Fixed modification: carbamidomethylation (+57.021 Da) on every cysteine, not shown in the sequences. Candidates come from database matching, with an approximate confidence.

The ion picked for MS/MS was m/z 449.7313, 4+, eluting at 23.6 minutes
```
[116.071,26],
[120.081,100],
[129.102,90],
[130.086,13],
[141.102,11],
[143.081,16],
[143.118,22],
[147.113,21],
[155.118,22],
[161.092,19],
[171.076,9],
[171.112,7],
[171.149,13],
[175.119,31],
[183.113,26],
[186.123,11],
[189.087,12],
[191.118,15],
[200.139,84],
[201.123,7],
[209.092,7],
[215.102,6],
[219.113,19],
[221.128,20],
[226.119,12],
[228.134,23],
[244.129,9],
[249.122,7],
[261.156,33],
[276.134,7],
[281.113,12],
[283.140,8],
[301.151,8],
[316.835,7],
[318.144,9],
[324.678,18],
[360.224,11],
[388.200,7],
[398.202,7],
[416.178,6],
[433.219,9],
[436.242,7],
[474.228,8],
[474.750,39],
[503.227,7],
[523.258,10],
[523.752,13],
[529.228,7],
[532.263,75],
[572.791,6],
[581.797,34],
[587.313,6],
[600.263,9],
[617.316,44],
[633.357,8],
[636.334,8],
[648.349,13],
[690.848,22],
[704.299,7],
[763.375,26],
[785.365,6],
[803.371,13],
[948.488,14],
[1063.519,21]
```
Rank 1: NLSTFAVDGKDCKVNK [0.99]
PTMs: only the fixed ones
Theoretical neutral mass: 1794.8934 Da
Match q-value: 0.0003
Source protein: Glutamine amidotransferase-like class 1 domain-containing protein 3, mitochondrial (GATD3, P0DPI2)
Location: 142-157
Precursor neutral mass: 1794.896 Da
Stretches of unproven order: N1-L2, S3-T4, G9-K10, C12-K13
Annotated peaks: [(120.08, "immonium F"), (129.10, "y1-H2O"), (130.09, "y1-NH3"), (143.12, "internal-AV-CO"), (147.11, "y1"), (161.09, "internal-ST-CO"), (171.08, "internal-ST-H2O"), (171.11, "internal-AV"), (183.11, "internal-LS-H2O"), (186.12, "internal-GK"), (189.09, "internal-ST"), (191.12, "internal-FA-CO"), (200.14, "a2"), (201.12, "internal-LS"), (215.10, "internal-VD"), (219.11, "internal-FA"), (221.13, "internal-TF-CO"), (228.13, "b2"), (244.13, "y2-NH3"), (249.12, "internal-TF"), (261.16, "y2"), (301.15, "internal-DGK"), (316.84, "y8^3"), (324.68, "y5^2"), (360.22, "y3"), (388.20, "y10^3"), (398.20, "b4-H2O"), (416.18, "internal-DGKD"), (474.75, "y8^2"), (503.23, "internal-DCKV"), (523.26, "y9-H2O^2"), (523.75, "y9-NH3^2"), (532.26, "y9^2"), (572.79, "y10-H2O^2"), (581.80, "y10^2"), (617.32, "y11^2"), (648.35, "y5"), (690.85, "y12^2"), (763.38, "y6"), (948.49, "y8"), (1063.52, "y9")]

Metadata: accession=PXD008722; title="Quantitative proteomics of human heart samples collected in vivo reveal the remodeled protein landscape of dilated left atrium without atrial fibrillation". organism=Homo sapiens. The sample: material: right atrium biopsy; clinical group: mitral valve regurgitation; fraction: 1. The protease here was trypsin. Mass spectrometer: Q Exactive. Fragmentation method: HCD.